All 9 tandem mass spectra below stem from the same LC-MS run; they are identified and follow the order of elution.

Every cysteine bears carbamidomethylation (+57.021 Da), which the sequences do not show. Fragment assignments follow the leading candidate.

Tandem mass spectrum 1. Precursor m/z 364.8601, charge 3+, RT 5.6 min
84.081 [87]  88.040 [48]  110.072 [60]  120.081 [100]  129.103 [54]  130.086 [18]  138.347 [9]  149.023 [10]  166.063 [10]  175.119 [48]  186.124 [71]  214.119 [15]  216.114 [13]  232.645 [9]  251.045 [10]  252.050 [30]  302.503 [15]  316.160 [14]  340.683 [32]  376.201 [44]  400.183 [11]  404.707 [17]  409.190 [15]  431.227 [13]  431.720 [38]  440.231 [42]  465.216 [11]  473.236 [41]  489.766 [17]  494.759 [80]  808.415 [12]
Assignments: y1 +R (175.12) | y5(2+) (340.68) | y6(2+) +A (376.20) | y7(2+) +Q (440.23) | y8(2+) +V (489.77) | b2 +NV (214.12) | y7-H2O(2+) (431.23) | y7-NH3(2+) (431.72) | a2 (186.12) | D immonium (88.04) | H immonium (110.07)
Assignment: NVQAPHRDR
Conf.: 0.99
Molecular formula: C44H73N19O14

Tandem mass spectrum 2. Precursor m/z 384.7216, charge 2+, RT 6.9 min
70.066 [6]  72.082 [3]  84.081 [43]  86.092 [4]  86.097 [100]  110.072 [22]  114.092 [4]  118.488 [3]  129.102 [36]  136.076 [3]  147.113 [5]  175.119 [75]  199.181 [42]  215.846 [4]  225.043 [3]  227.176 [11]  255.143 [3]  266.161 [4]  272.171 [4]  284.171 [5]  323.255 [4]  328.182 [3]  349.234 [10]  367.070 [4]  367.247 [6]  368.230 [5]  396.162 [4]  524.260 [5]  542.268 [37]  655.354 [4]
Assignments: y1 +K (147.11) | y2 +H (284.17) | y5 +SNG (542.27) | y6 +L (655.35) | y6(2+) (328.18) | b2 +LL (227.18) | y1-H2O (129.10) | y2-H2O (266.16) | y5-H2O (524.26) | a2 (199.18) | SNGH internal (396.16) | K-NH3 immonium (84.08) | L/I immonium (86.10) | H immonium (110.07)
Assignment: LLSNGHK
Conf.: 0.98
Molecular formula: C33H57N11O10

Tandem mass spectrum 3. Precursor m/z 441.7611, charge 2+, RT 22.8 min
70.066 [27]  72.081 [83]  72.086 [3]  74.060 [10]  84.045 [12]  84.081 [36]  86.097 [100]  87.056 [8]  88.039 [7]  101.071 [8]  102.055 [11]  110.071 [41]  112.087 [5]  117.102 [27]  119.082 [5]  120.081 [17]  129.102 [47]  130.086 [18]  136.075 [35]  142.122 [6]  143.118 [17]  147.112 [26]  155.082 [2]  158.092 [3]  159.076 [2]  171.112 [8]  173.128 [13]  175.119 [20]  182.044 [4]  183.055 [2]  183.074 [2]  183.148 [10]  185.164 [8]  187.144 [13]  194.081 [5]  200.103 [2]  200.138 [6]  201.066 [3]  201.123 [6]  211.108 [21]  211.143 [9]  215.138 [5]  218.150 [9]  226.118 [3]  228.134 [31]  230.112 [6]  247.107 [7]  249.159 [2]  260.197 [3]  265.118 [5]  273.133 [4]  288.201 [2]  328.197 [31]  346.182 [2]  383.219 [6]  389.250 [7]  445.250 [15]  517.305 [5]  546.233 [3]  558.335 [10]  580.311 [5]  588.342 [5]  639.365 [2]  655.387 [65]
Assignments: y1 +R (175.12) | y3 +NG (346.18) | y4 +V (445.25) | y5 +L (558.34) | y6 +P (655.39) | y6(2+) (328.20) | b2 +VQ (228.13) | y1-NH3 (158.09) | b2-NH3 (211.11) | a2 (200.14) | PL-CO internal (183.15) | PL internal (211.14) | QP internal (226.12) | P immonium (70.07) | V immonium (72.08) | Q-NH3 immonium (84.05) | L/I immonium (86.10) | N immonium (87.06) | Q immonium (101.07) | R-NH3 immonium (112.09)
Assignment: VQPLVNGR
Conf.: 0.99
Molecular formula: C38H67N13O11

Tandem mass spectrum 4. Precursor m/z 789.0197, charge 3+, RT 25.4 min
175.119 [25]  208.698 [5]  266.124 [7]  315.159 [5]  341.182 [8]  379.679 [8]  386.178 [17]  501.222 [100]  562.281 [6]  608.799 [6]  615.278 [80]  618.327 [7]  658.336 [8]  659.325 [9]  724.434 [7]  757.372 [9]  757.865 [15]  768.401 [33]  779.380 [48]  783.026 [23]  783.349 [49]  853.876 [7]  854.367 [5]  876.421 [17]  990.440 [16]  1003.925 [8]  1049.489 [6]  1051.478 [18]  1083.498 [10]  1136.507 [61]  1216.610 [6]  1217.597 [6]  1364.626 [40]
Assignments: y1 +R (175.12) | y6 (659.33) | y9 +FNE (1049.49) | y10 +S (1136.51) | y12 +LD (1364.63) | y17(2+) (990.44) | b3 +RND (386.18) | b5(2+) +RS (315.16) | b6(2+) +E (379.68) | b8(2+) +QD (501.22) | b10(2+) +LD (615.28) | b14(2+) (853.88) | precursor-H2O(3+) (783.03) | precursor-NH3(3+) (783.35)
Assignment: RNDRSEQDLDSFNEGNQGQR
Conf.: 0.90
Molecular formula: C92H145N35O39

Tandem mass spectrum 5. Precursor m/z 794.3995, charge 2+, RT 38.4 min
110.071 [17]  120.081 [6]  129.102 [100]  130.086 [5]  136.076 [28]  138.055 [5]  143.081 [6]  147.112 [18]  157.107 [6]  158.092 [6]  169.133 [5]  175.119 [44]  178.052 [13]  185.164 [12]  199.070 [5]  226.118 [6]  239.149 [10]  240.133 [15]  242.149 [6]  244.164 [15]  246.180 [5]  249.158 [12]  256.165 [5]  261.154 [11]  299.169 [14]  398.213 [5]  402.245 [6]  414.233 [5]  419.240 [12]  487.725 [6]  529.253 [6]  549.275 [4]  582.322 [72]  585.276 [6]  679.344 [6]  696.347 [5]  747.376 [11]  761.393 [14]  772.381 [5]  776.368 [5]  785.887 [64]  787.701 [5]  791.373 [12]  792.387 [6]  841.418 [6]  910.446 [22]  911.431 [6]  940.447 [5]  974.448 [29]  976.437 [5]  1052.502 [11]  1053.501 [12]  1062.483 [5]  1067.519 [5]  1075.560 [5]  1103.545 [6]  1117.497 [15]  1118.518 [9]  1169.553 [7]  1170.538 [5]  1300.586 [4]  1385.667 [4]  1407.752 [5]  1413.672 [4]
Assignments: y1 +R (175.12) | y3 +MI (419.24) | y6 +AQE (747.38) | y9 +LNE (1103.55) | b7 (841.42) | b10 +AQE (1169.55) | b10(2+) (585.28) | b11 +M (1300.59) | b12 +I (1413.67) | y1-H2O (157.11) | y1-NH3 (158.09) | a12 (1385.67) | precursor-NH3(2+) (785.89)
Assignment: RQAELNEAQEMIR
Conf.: 0.90
Molecular formula: C64H110N22O23S

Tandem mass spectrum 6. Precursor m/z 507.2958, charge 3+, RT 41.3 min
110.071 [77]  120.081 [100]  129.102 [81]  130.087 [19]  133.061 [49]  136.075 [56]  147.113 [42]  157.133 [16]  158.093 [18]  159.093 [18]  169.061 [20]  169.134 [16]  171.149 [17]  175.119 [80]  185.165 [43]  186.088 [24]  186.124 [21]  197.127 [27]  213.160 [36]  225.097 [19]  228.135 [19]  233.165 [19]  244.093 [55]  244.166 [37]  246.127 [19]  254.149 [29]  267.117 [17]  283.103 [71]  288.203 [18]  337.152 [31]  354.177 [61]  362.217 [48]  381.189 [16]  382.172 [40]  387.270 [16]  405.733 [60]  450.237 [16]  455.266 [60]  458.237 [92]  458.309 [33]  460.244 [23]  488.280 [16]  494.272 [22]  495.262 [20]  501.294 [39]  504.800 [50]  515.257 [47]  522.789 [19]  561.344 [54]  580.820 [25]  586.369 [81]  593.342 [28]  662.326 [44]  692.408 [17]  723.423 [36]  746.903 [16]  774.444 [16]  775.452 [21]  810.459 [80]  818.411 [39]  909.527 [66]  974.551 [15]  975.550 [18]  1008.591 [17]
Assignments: y1 +R (175.12) | y2 +L (288.20) | y3 +V (387.27) | y4 +A (458.31) | y5 +Q (586.37) | y6 +H (723.42) | y6(2+) (362.22) | y7 +S (810.46) | y7(2+) (405.73) | y8 +V (909.53) | y8(2+) (455.27) | y9 +V (1008.59) | y9(2+) (504.80) | y10(2+) +L (561.34) | b2 +QG (186.09) | b2-NH3 (169.06) | b3-NH3 (283.10) | b4-H2O (381.19) | b4-NH3 (382.17) | b5-H2O (494.27) | b5-NH3 (495.26) | b6-H2O (593.34) | b7-H2O (692.41) | a2 (158.09) | precursor-H2O(3+) (501.29) | VL-CO internal (185.17) | VL internal (213.16) | SH internal (225.10) | H immonium (110.07)
Assignment: QGNVLVVSHQAVLR
Conf.: 0.99
Molecular formula: C66H114N22O19

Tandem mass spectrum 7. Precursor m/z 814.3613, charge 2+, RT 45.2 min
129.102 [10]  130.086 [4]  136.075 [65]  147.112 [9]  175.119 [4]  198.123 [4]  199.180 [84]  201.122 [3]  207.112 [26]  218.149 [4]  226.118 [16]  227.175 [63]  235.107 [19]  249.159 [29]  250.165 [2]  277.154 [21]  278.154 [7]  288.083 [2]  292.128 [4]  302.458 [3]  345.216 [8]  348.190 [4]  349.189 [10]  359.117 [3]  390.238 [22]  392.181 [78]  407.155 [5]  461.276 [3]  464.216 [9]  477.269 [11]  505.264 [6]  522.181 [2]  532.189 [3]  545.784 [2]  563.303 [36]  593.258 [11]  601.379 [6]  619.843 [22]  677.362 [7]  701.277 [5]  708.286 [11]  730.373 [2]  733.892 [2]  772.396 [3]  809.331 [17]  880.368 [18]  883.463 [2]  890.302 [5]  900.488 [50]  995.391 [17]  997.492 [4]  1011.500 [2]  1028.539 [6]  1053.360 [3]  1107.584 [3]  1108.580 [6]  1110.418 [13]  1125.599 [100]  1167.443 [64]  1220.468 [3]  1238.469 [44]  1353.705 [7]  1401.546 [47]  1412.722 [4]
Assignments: y1 +K (147.11) | y2 +M (278.15) | y3 +A (349.19) | y4 +D (464.22) | y5 +E (593.26) | y6 +D (708.29) | y7 +T (809.33) | y8 +A (880.37) | y9 +D (995.39) | y10 +D (1110.42) | y11 +G (1167.44) | y12 +A (1238.47) | y13 +Y (1401.55) | y13(2+) (701.28) | b2 +II (227.18) | b3 +Y (390.24) | b4 +A (461.28) | y1-H2O (129.10) | y1-NH3 (130.09) | y12-H2O (1220.47) | a2 (199.18) | YA-CO internal (207.11) | YA internal (235.11) | IY-CO internal (249.16) | IY internal (277.15) | GDD internal (288.08) | YAG internal (292.13) | IYA internal (348.19) | AGDD internal (359.12) | YAGD internal (407.16) | Y immonium (136.08)
Assignment: IIYAGDDATDEDAMK
Conf.: 0.99
Molecular formula: C68H106N16O28S

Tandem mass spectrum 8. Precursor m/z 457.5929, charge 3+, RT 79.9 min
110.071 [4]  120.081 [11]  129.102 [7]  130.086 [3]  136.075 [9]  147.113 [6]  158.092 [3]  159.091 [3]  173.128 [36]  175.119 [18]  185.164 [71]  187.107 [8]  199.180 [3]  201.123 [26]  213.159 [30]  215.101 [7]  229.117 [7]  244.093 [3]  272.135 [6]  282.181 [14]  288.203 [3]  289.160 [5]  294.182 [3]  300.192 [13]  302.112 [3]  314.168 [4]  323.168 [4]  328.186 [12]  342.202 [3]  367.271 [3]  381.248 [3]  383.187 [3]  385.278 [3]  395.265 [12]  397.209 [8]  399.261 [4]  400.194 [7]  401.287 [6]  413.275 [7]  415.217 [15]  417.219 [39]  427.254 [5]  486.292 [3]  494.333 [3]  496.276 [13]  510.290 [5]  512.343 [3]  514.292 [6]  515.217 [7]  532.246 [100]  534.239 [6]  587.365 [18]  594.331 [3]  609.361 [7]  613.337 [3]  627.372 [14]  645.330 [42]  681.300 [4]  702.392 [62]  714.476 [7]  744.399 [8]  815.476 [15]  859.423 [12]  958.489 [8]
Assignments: y1 +R (175.12) | y2 +N (289.16) | y3 +Q (417.22) | y4 +D (532.25) | y5 +I (645.33) | y5(2+) (323.17) | y6 +V (744.40) | y7 +D (859.42) | y8 +V (958.49) | b2 +LV (213.16) | b3 +S (300.19) | b4 +I (413.28) | b5 +V (512.34) | b6 +D (627.37) | y1-NH3 (158.09) | y2-NH3 (272.14) | y3-NH3 (400.19) | y4-NH3 (515.22) | b3-H2O (282.18) | b4-H2O (395.27) | b5-H2O (494.33) | b6-H2O (609.36) | a2 (185.16) | a4 (385.28) | SI-CO internal (173.13) | VS internal (187.11) | SI internal (201.12) | VD internal (215.10) | ID internal (229.12) | DQ internal (244.09) | VDV internal (314.17) | VSIV internal (399.26) | SIVD internal (415.22) | IVDV internal (427.25)
Assignment: LVSIVDVIDQNR
Conf.: 0.99
Molecular formula: C59H103N17O20
Further peaks fit a co-eluting peptide: VLDWILR, charge 2, m/z 457.78; its peaks: y2 (288.20) | b3 (328.19) | y3 (401.29) | y4 (587.37) | y5 (702.39) | y6 (815.48)

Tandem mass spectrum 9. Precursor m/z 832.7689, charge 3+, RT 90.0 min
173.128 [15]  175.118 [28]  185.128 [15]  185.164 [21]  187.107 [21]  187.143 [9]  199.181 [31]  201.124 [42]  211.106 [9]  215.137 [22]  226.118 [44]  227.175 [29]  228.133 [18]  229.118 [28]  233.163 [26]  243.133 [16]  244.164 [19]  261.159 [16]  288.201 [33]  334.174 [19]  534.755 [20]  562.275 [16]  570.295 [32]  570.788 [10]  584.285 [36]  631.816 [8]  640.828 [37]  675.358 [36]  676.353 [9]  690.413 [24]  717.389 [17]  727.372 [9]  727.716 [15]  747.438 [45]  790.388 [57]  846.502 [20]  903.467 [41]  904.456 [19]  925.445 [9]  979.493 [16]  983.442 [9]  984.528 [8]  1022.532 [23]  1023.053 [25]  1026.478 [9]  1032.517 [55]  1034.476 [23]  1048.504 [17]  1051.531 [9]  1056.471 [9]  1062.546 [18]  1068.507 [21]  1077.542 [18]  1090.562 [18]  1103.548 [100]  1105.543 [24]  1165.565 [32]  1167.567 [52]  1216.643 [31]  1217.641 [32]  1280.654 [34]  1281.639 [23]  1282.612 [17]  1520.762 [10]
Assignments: y1 +R (175.12) | y4 +NLC (562.28) | y5 +L (675.36) | y6 +D (790.39) | y7 +I (903.47) | y8 +E (1032.52) | y9 +A (1103.55) | y10 +I (1216.64) | b10 (1068.51) | b10(2+) (534.76) | b11 +V (1167.57) | b11(2+) (584.29) | b12 +L (1280.65) | b12(2+) (640.83) | b12-H2O(2+) (631.82) | a3 (228.13) | y10 M+1 (1217.64)
Assignment: TPGLNRQEDGVLIAEIDLNLCR
Conf.: 0.90
Molecular formula: C105H178N32O36S

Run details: The origin of the sample is Nasonia vitripennis. Enzyme: trypsin. Spectra from Q Exactive HF.